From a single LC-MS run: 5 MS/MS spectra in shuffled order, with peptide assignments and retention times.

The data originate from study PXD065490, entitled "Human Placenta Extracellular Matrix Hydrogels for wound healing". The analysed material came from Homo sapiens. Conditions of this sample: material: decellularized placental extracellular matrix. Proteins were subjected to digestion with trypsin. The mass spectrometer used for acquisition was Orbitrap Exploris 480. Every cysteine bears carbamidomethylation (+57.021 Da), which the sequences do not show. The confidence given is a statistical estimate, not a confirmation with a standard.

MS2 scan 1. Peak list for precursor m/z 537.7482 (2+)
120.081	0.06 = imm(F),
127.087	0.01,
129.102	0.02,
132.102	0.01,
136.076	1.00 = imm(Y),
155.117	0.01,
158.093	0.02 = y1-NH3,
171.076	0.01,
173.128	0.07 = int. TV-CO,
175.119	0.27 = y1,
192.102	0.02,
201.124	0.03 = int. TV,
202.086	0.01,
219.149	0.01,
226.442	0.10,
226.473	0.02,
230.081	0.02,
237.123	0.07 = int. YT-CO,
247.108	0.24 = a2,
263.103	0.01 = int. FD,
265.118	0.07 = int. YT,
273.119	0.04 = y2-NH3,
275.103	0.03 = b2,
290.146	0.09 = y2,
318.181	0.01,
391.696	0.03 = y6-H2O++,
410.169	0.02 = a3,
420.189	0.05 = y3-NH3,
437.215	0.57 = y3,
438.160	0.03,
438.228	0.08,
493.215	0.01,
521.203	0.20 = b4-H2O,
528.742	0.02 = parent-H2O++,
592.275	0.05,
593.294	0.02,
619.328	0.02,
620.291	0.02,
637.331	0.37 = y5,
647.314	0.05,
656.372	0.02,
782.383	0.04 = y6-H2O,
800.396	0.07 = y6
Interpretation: (-17.03)-QYYTVFDR
How sure: 99%
Retention time: 46.0 min

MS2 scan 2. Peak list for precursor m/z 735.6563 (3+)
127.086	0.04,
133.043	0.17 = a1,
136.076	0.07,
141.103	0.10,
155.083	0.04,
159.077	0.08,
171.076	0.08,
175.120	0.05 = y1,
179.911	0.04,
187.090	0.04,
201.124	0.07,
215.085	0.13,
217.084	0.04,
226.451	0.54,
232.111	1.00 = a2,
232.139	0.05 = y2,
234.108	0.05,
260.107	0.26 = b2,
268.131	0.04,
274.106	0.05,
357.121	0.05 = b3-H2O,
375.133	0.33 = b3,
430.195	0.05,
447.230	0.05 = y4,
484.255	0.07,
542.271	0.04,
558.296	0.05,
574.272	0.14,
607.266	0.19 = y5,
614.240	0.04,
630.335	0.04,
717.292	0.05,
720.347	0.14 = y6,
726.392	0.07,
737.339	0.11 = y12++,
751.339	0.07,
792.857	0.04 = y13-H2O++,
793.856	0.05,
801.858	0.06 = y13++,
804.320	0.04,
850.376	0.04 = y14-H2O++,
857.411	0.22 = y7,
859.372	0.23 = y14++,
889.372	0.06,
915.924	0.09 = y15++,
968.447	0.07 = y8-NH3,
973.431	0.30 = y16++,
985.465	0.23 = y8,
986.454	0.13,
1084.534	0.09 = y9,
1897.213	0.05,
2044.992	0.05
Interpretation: CVDIDECTQVQHLCSQGR
How sure: 99%
Retention time: 18.8 min

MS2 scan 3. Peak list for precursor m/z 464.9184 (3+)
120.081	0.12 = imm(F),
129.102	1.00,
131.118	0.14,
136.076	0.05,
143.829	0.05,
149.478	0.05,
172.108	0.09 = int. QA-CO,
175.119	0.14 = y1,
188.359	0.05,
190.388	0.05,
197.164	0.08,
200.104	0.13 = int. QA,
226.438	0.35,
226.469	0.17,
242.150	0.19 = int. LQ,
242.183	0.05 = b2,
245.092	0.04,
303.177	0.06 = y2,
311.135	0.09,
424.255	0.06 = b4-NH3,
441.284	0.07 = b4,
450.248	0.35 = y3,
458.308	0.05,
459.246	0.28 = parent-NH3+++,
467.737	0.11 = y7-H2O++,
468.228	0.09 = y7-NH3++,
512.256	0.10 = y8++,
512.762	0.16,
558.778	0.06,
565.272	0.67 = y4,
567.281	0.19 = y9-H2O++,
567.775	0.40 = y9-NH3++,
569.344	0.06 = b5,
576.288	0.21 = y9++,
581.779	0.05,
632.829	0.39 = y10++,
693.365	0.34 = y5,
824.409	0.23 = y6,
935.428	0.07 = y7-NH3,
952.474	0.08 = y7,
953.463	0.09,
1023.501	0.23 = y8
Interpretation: KLQAQMKDFQR
How sure: 99%
Retention time: 96.3 min

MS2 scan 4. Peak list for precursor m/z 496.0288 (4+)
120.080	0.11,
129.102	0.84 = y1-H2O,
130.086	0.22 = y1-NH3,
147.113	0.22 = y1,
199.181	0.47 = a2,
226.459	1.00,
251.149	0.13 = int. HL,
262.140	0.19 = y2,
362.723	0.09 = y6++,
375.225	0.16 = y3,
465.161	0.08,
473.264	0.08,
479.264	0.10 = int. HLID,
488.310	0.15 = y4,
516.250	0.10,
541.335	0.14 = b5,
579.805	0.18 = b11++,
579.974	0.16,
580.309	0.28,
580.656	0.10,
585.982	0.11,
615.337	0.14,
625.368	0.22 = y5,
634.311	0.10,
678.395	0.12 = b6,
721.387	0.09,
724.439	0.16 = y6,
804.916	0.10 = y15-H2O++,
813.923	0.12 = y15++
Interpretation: LLKADHHATNGVVHLIDK
How sure: 99%
Retention time: 102.1 min

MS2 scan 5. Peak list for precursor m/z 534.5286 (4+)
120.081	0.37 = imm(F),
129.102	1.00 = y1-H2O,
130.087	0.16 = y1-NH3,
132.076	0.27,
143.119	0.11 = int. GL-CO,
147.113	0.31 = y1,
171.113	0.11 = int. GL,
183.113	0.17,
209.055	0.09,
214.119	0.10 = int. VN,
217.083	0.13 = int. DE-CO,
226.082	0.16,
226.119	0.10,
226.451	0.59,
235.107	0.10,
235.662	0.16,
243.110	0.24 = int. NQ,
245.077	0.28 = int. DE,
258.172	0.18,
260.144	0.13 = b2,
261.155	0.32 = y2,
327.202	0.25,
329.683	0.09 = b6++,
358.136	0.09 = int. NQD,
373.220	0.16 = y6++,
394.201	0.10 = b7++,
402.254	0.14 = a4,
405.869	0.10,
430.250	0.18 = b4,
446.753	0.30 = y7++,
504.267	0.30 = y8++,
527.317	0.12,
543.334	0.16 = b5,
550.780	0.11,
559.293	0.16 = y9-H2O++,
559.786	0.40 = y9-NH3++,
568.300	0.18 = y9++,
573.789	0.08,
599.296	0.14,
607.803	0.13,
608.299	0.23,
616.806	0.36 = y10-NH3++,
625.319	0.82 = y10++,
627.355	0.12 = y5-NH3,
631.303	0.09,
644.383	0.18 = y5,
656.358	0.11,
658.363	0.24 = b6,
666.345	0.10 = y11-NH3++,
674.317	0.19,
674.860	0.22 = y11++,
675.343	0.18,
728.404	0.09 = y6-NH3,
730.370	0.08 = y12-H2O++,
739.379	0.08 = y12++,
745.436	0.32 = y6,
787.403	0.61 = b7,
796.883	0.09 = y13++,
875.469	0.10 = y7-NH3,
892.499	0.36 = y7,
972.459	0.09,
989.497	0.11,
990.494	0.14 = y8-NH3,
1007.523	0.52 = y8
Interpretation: MKGLIDEVNQDFTNRINK
How sure: 99%
Retention time: 99.8 min